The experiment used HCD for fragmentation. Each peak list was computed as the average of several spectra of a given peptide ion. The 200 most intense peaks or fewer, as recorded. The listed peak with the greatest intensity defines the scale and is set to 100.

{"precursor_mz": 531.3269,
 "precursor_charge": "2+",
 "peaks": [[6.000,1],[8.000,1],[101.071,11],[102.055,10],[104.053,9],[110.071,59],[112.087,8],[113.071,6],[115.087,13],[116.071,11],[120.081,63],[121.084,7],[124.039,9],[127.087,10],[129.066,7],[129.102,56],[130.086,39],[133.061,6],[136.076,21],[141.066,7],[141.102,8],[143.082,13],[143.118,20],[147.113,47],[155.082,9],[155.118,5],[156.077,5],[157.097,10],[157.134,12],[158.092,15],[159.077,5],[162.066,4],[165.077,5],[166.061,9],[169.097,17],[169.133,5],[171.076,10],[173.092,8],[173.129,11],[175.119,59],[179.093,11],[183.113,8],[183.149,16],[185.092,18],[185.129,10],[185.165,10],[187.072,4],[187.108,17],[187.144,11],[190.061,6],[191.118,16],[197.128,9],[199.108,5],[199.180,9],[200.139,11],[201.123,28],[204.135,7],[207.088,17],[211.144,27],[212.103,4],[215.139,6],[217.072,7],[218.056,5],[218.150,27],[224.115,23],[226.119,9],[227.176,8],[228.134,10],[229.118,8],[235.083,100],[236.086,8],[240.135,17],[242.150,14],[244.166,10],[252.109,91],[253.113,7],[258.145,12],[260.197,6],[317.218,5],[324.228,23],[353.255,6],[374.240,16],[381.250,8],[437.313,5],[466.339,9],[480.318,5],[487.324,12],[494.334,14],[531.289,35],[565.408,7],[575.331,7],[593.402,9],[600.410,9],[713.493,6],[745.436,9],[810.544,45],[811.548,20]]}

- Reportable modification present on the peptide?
  Negative.

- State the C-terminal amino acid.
  Lysine [K].

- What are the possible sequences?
  1) NHPLLLGVAK, probability 99%

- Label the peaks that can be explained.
  147.113,y1
218.150,y2
317.218,y3
374.240,y4
487.324,y5
244.166,y5++
600.410,y6
713.493,y7
810.544,y8
252.109,b2
575.331,b5
745.436,b7
129.102,y1-H2O
130.086,y1-NH3
200.139,y2-H2O
201.123,y2-NH3
235.083,b2-NH3
224.115,a2
228.134,int(GVA)
324.228,int(PLL)
437.313,int(PLLL)
494.334,int(PLLLG)
593.402,int(PLLLGV)
110.071,imm(H)
236.086,b2-NH3 13C
253.113,b2 13C
811.548,y8 13C

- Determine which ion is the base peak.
  The ion at m/z 235.083 is b2-NH3, corresponding to the first 2 residues (NH), charge 1+ after loss of ammonia.

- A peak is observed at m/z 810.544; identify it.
  At m/z 810.544: y8, corresponding to the last 8 residues (PLLLGVAK), charge 1+.

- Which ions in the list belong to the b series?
  b2, b5 and b7.